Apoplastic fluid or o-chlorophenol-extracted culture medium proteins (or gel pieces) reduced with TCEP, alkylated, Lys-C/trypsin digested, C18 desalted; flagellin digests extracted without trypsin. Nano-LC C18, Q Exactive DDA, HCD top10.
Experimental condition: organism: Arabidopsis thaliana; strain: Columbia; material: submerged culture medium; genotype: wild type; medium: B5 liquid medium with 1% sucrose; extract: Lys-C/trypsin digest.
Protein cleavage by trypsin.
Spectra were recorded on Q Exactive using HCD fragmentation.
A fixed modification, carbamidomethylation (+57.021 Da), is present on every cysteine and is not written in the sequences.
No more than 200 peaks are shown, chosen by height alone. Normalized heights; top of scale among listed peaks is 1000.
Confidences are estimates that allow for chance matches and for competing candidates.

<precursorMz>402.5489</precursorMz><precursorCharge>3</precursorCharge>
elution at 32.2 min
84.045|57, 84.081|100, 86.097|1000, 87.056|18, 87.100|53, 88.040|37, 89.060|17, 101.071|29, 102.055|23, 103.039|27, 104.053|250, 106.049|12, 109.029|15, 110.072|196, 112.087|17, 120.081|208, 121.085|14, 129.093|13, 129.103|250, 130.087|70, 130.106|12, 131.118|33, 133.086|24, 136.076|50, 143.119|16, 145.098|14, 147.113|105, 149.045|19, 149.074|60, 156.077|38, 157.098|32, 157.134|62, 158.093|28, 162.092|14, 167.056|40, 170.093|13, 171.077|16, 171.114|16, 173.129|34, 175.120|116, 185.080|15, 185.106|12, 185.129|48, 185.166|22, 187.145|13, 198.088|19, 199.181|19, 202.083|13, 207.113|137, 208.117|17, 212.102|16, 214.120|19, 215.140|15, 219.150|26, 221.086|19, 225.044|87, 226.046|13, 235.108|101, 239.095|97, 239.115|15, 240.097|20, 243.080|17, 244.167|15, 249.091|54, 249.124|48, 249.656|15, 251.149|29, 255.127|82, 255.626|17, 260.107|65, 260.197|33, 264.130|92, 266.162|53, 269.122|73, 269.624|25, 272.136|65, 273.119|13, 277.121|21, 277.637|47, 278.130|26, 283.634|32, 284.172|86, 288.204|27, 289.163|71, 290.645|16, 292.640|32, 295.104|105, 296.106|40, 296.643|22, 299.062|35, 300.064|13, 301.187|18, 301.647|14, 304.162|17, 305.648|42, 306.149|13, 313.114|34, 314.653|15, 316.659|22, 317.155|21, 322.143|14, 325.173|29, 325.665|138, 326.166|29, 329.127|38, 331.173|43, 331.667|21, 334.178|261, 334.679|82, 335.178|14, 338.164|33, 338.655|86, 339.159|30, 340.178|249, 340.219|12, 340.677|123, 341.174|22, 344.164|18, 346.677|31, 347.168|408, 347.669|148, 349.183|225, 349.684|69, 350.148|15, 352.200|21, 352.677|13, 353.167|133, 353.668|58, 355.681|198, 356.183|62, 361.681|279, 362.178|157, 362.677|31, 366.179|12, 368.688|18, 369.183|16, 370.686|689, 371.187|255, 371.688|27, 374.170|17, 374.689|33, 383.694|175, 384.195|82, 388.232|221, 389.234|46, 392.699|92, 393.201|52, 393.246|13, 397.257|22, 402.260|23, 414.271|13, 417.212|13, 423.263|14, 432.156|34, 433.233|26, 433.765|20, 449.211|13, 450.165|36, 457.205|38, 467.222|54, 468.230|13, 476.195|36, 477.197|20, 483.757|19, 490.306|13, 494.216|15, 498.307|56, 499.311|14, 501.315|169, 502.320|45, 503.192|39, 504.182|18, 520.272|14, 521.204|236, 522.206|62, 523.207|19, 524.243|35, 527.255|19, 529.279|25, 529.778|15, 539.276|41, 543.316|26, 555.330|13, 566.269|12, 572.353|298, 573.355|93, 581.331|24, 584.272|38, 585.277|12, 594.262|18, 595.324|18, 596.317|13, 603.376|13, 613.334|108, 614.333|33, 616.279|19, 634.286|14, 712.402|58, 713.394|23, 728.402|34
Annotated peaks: {"86.097": "L/I immonium", "87.056": "N immonium", "87.100": "L/I immonium iso1", "104.053": "M immonium", "112.087": "R-NH3 immonium", "158.093": "y1-NH3+", "175.120": "y1+", "249.091": "b2+", "272.136": "y2-NH3+", "273.119": "int SNA", "289.163": "y2+", "374.170": "int TSNA", "388.232": "y3+", "389.234": "y3+ iso1", "432.156": "b4-H2O+", "450.165": "b4+", "457.205": "b5-CH4SO+", "501.315": "y4+", "502.320": "y4+ iso1", "503.192": "b5-H2O+", "504.182": "b5-NH3+", "521.204": "b5+", "522.206": "b5+ iso1", "523.207": "b5+ iso2", "555.330": "y5-NH3+", "572.353": "y5+", "573.355": "y5+ iso1", "616.279": "b6-H2O+", "634.286": "b6+"}
Sequence: M[Oxidation]TSNALALVNR
Estimated probability: 99%
Modified residues: oxidation on M1 | Formula: C49H88N16O17S | Precursor mass error: +1.2 ppm | Backbone bonds with an ion: 8 of 10 | Observed mass: 1204.625 Da | Residues the ladder does not order: M1-T2, S3-N4